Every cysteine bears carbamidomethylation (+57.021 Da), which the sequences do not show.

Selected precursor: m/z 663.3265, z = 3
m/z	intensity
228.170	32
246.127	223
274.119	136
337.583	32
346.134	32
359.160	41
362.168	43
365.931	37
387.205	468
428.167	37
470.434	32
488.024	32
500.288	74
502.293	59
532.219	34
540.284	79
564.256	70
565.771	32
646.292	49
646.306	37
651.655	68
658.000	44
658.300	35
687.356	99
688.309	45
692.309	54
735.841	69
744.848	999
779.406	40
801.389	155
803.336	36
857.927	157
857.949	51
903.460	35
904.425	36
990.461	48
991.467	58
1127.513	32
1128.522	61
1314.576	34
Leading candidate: CLLIPTYHSTDFEVHR (0.90)
Modified residues: only the fixed ones
Molecular formula: C89H134N24O26S
Theoretical neutral mass: 1986.9622 Da
Precursor error: -2.3 ppm
Explained intensity: 73%
Bond coverage: 7 of 15
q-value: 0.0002
Species: Homo sapiens
Ion assignments:
| m/z | ion |
|---|---|
| 744.848 | y12++ |
| 387.205 | b3+ |
| 246.127 | a2+ |
| 857.927 | y14++ |
| 801.389 | y13++ |
| 274.119 | b2+ |
| 687.356 | y5+ |
| 540.284 | y4+ |
| 500.288 | b4+ |
| 564.256 | y9++ |
| 735.841 | y12-H2O++ |
| 991.467 | y8+ isotope |
| 990.461 | y8+ |
| 362.168 | int PTY |
| 1127.513 | y9+ |

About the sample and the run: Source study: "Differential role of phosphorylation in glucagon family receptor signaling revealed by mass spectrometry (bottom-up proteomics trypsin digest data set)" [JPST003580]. The analysed material came from Homo sapiens. Experimental condition: strain: FreeStyle 293-F; material: cells; treatment: biotinylated GCGR agonist; dose: 1 µM; time: 10 min. enzyme=trypsin.